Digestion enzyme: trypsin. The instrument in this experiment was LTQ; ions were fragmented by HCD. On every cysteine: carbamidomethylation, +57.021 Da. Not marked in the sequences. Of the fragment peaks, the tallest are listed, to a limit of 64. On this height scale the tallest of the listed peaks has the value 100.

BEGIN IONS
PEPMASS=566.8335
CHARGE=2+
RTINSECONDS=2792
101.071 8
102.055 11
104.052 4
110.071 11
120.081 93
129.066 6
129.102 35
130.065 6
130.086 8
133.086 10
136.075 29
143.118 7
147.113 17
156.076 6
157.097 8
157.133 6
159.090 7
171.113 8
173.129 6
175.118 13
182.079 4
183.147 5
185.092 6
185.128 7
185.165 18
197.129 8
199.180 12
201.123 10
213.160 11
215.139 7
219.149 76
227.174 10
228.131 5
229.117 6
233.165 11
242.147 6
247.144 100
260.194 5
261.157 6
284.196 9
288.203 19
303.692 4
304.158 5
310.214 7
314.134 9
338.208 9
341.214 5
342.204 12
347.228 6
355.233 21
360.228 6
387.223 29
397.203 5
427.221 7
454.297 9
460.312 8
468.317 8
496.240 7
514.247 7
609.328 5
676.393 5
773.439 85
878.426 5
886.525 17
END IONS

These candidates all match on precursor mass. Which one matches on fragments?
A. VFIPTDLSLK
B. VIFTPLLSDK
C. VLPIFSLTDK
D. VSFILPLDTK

A, namely VFIPTDLSLK. Matched b and y ion counts: 10 for A, 5 for B, 3 for C and 1 for D.

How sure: near certain, 99%
Fragment ions: 120.081 imm. F, 129.102 y1-H2O, 130.086 y1-NH3, 147.113 y1, 173.129 internal LS-CO, 201.123 internal LS, 219.149 a2, 229.117 internal DL, 247.144 b2, 260.194 y2, 314.134 internal PTD, 347.228 y3, 360.228 b3, 387.223 y7^2, 427.221 internal IPTD, 460.312 y4, 514.247 internal PTDLS, 676.393 y6, 773.439 y7, 886.525 y8